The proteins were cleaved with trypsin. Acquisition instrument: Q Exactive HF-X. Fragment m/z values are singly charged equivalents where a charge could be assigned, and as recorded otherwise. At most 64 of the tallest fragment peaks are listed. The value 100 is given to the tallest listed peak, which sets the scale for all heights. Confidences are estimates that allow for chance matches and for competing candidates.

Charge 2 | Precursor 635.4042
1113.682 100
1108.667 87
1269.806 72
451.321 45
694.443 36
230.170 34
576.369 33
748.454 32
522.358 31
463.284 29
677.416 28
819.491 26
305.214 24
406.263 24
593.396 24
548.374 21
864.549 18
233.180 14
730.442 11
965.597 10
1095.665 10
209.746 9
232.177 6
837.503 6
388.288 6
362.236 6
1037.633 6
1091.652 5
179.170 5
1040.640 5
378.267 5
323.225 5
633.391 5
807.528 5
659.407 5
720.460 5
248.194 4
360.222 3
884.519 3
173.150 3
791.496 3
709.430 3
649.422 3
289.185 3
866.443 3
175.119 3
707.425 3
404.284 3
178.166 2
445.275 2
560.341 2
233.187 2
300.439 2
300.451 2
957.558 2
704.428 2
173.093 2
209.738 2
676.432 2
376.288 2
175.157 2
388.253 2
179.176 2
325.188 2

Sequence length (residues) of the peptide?
The peptide is 7 residues long.

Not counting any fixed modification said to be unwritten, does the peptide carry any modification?
Yes. To report: a TMTpro tag on the N-terminus and a TMTpro tag on K7.

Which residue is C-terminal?
Lysine, i.e. K.

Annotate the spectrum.
173.09 is internal TA, 305.21 is whole tag, 378.27 is a1, 406.26 is b1, 445.28 is b2-H2O, 451.32 is y1, 463.28 is b2, 522.36 is y2, 548.37 is a3, 576.37 is b3, 593.40 is y3, 649.42 is a4, 659.41 is b4-H2O, 676.43 is y4-H2O, 677.42 is b4, 694.44 is y4, 720.46 is a5, 730.44 is b5-H2O, 748.45 is b5, 791.50 is a6, 807.53 is y5, 819.49 is b6, 864.55 is y6, 1269.81 is prec

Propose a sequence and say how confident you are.
(tmtpro)-TGITAAK(tmtpro) - near certain